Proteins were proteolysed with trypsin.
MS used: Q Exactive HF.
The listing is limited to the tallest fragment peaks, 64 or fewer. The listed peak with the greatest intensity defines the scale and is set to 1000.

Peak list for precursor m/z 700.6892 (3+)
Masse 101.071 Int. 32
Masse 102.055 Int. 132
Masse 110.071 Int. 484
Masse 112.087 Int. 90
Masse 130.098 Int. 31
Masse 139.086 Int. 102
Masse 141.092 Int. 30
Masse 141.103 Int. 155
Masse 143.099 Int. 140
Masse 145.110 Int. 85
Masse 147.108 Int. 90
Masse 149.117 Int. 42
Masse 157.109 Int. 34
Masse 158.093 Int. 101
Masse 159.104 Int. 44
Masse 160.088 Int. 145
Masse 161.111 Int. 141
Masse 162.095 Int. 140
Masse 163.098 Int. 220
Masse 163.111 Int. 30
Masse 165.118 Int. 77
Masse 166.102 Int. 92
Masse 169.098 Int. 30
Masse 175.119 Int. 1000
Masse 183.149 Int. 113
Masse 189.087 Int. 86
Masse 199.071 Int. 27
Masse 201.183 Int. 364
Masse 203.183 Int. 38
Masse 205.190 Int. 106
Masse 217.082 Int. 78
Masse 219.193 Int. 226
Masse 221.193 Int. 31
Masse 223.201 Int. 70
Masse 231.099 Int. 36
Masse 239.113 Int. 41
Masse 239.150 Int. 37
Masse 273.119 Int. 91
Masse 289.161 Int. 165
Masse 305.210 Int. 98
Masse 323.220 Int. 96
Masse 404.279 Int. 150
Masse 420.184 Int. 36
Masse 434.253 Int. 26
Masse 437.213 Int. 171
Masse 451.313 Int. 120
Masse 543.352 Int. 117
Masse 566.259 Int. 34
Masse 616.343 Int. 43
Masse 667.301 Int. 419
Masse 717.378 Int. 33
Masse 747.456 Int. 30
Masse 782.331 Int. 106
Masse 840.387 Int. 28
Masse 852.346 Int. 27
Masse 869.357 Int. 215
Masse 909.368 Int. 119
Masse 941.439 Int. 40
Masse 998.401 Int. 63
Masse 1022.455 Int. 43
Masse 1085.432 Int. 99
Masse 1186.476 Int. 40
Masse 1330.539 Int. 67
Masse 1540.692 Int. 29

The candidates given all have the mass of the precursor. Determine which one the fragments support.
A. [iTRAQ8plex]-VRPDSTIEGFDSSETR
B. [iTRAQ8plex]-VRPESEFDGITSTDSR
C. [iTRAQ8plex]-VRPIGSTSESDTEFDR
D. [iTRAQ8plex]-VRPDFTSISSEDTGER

(C)
Matched b and y ions by option: 3 for A, 3 for B, 14 for C and 3 for D.

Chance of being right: 0.99
Peak annotations:
102.06,imm E
112.09,imm R-NH3
157.11,y1-H2O
158.09,y1-NH3
175.12,y1
273.12,y2-NH3
305.21,intact tag
404.28,b1
420.18,y3-NH3
437.21,y3
543.35,b2-NH3
566.26,y4
616.34,b9²⁺
667.30,y5
717.38,b11²⁺
782.33,y6
840.39,y15-NH3²⁺
852.35,y7-NH3
869.36,y7
998.40,y8
1085.43,y9
1186.48,y10
1330.54,y12
1540.69,y14